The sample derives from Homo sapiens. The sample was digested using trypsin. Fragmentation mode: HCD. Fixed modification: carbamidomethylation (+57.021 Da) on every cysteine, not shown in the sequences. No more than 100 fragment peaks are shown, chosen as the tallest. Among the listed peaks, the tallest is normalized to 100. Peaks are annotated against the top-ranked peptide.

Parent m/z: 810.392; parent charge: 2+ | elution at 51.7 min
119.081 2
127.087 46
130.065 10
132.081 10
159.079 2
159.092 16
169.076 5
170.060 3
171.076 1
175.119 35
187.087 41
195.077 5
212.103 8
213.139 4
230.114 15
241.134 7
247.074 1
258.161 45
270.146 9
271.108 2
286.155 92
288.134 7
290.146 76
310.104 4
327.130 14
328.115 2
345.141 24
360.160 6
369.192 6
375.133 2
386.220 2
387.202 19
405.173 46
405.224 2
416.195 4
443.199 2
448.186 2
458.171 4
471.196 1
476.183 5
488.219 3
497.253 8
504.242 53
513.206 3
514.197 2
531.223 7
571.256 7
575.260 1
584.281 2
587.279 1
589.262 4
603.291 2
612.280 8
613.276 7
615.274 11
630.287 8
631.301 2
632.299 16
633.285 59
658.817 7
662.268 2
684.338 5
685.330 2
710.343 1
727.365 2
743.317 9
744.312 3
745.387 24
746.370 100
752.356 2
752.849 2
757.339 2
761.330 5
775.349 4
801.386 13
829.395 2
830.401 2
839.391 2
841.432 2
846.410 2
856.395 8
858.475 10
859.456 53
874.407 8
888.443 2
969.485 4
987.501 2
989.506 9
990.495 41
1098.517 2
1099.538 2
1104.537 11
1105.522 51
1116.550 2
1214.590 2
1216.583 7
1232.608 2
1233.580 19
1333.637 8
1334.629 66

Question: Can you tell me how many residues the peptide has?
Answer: Its length is 13 residues.

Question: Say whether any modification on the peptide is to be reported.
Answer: Yes. To report: deamidation on Q9.

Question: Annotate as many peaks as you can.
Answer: y1 +R at 175.119, y2 +D at 290.146, y3 +D at 405.173, y4 +V at 504.242, y5 +Q(deam) at 633.285, y6 +L at 746.370, y7 +I at 859.456, y8 +M at 990.495, y9 +D at 1105.522, y10 +Q at 1233.580, y11 +T at 1334.629, b2 +VW at 286.155, b3 +T at 387.202, b5 +QD at 630.287, b6 +M at 761.330, b7 +I at 874.407, b8 +L at 987.501, b9 +Q(deam) at 1116.550, y5-H2O at 615.274, y11-H2O^2 at 658.817, b3-H2O at 369.192, b4-H2O at 497.253, b5-H2O at 612.280, b6-H2O at 743.317, b8-H2O at 969.485, a2 at 258.161, precursor-H2O^2 at 801.386, int. TQ-H2O at 212.103, int. TQ at 230.114, int. DM at 247.074, int. WT at 288.134, int. TQD-H2O at 327.130, int. TQD at 345.141, int. DMI at 360.160, int. QDM at 375.133, int. WTQ at 416.195, int. TQDM at 476.183, int. QDMI at 488.219, int. WTQD at 531.223, imm W at 159.092

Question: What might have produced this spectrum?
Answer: VWTQDMILQ(deam)VDDR
P(correct): 0.99
Other contenders: -